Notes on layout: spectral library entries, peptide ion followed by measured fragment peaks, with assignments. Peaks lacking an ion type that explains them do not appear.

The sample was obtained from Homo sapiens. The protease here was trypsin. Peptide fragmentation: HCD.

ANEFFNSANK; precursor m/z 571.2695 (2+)
102.056=23 = E immonium
120.081=54 = F immonium
129.103=55 = y1-18
130.087=20 = y1-17
147.113=58 = y1
158.093=17 = a2
169.061=49 = b2-17
186.088=100 = b2
261.156=30 = y2
297.120=15 = b3-18
298.103=34 = b3-17
315.130=39 = b3
332.193=15 = y3
419.225=25 = y4
516.244=10 = y5-17
533.268=44 = y5
663.314=11 = y6-17
680.337=96 = y6
827.405=65 = y7
938.436=9 = y8-18
956.448=35 = y8
Est. probability: 0.99

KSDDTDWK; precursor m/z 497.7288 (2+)
101.108=5 = a1
129.103=100 = y1-18
130.087=33 = y1-17
147.113=85 = y1
159.092=14 = W immonium
316.166=10 = y2-17
333.193=51 = y2
446.191=5 = b4
489.215=11 = precursor-17^2
549.267=7 = y4
644.255=7 = b6-18
645.238=6 = b6-17
662.264=29 = b6
664.293=6 = y5
848.345=7 = b7
866.355=38 = y7
Est. probability: 0.99

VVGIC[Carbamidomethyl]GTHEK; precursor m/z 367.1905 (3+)
102.055=7 = E immonium
110.072=35 = H immonium
129.103=36 = y1-18
130.087=22 = y1-17
133.043=38 = C(cam) immonium
147.113=38 = y1
171.149=100 = a2
199.144=17 = b2
258.146=14 = y2-18
276.156=12 = y2
357.157=7 = y6-18^2
357.648=13 = y6-17^2
413.215=20 = y3
425.178=7 = GTHE internal
451.213=12 = y8^2
514.262=8 = y4
553.278=8 = y5-18
571.284=39 = y5
713.302=10 = y6-18
714.292=12 = y6-17
731.315=97 = y6
901.421=13 = y8
Est. probability: 0.99

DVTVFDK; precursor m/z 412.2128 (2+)
120.081=51 = F immonium
129.103=10 = y1-18
130.087=6 = y1-17
147.113=14 = y1
173.129=12 = VT-28 internal
187.108=100 = a2
201.124=14 = VT internal
215.103=12 = b2
262.140=18 = y2
298.139=3 = b3-18
409.208=33 = y3
508.277=8 = y4
609.325=42 = y5
Est. probability: 0.98

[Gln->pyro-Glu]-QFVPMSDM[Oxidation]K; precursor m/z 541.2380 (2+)
120.081=53 = F immonium
129.102=36 = y1-18
147.112=21 = y1
230.151=11 = y2-64
259.106=13 = b2
294.149=41 = y2
330.181=11 = a3
330.655=22 = y6-64^2
362.654=100 = y6^2
409.171=11 = y3
496.206=34 = y4
563.250=12 = y5-64
627.247=35 = y5
660.302=62 = y6-64
724.301=71 = y6
Est. probability: 0.99